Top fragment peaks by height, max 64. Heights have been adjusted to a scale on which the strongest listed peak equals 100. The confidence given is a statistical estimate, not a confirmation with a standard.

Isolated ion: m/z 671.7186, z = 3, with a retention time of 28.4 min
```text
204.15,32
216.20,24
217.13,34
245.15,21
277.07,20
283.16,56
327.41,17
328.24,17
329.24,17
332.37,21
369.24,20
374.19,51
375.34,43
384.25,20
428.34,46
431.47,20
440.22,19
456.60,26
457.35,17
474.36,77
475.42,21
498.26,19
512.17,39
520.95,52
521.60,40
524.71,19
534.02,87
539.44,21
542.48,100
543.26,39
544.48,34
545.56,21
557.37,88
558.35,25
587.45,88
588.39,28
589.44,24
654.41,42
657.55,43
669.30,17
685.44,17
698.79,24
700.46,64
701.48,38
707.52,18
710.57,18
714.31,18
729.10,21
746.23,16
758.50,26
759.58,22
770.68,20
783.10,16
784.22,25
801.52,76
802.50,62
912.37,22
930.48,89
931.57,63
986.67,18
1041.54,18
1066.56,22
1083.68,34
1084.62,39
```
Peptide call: SKLVEPFEPGQTLIVK[Carbamyl]GK (prob. 0.90)
Mods: carbamylation on K16 | Calculated mass: 2012.1306 Da | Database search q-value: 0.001 | Taxon: Caenorhabditis elegans | Precursor neutral mass: 2012.134 Da | Stretches of unproven order: S1-K2, L3-V4, F7-E8, Q11-T12, V15-K16, G17-K18
Peak identities:
  204.15 y2
  474.36 y4
  587.45 y5
  700.46 y6
  986.67 y9
  1083.68 y10
  542.48 y10^2
  729.10 y13^2
  216.20 b2
  428.34 b4
  557.37 b5
  654.41 b6
  930.48 b8
  1084.62 b10
  657.55 b12^2
  770.68 b14^2
  539.44 b5-H2O
  1066.56 b10-H2O
  801.52 y7 or b7
  475.42 y4 M+1
  558.35 b5 M+1
  588.39 y5 M+1
  701.48 y6 M+1
  931.57 b8 M+1

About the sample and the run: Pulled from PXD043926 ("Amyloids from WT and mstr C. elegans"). The biological source of the sample is Caenorhabditis elegans. Recorded for this sample: strain: N2; genotype: wild type; material: whole worms; time: young adult; extract: amyloid enrichment (water-recovered, NaCl-precipitated insoluble fraction). Protease used: trypsin. Instrument = Orbitrap Fusion Lumos; fragmentation = HCD. Fragment m/z values are accurate only to about 0.5.